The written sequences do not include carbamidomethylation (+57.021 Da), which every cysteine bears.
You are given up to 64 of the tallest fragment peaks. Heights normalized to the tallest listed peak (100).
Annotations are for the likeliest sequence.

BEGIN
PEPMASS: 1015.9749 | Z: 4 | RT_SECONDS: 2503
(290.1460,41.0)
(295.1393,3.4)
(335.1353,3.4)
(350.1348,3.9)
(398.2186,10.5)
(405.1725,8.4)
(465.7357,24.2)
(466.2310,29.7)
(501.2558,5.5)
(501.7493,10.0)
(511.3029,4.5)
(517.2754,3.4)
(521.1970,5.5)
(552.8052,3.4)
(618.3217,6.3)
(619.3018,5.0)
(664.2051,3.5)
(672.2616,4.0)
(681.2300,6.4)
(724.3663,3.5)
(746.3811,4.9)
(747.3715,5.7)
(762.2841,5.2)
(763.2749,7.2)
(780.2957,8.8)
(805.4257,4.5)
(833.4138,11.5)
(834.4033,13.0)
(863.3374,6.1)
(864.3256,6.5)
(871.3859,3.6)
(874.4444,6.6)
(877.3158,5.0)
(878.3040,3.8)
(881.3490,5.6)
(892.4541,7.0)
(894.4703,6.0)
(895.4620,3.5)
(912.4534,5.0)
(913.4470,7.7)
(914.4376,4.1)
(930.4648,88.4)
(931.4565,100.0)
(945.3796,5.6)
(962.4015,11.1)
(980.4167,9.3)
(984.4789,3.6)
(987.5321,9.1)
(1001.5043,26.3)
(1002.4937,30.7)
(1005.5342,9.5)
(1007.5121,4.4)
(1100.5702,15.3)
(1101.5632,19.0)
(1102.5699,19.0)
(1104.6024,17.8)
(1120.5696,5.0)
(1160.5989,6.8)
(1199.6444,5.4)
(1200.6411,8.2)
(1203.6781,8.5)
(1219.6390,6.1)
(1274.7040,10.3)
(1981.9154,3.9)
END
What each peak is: [(290.1460, "y2"), (517.2754, "y4"), (618.3217, "y5"), (746.3811, "y6"), (833.4138, "y7"), (930.4648, "y8"), (465.7357, "y8²⁺"), (1001.5043, "y9"), (501.2558, "y9²⁺"), (1100.5702, "y10"), (1199.6444, "y11"), (912.4534, "y17²⁺"), (892.4541, "y25³⁺"), (350.1348, "b3"), (521.1970, "b5"), (681.2300, "b6"), (780.2957, "b7"), (881.3490, "b8"), (980.4167, "b9"), (913.4470, "y8-NH3"), (984.4789, "y9-NH3"), (664.2051, "b6-NH3"), (762.2841, "b7-H2O"), (763.2749, "b7-NH3"), (863.3374, "b8-H2O"), (864.3256, "b8-NH3"), (962.4015, "b9-H2O"), (335.1353, "int. YGN"), (1200.6411, "y11 13C")]
Putative peptide: DAYGNCVTVCNMENLDPLGIHTGESIVVAPSQTLNDR selected as M+1
Probability correct: 20%
Other candidates: DAYGNCVTVCNMENLDPLGIHTGESIVVAPSQTLN[+0.9840]DR (15%); DAYGNCVTVCNMEN[+0.9840]LDPLGIHTGESIVVAPSQTLNDR (10%); DAYGNCVTVCN[+0.9840]MENLDPLGIHTGESIVVAPSQTLNDR (10%)
Precursor neutral mass: 4059.870 Da (M+1 peak)

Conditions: Species of origin: Homo sapiens. Sample details: strain: HEK293T; material: cell lysate; genotype: overexpression of Flag-tagged CAD; treatment: HSV-1 infection. Protein digestion was performed with trypsin. Measured on Q Exactive (HCD).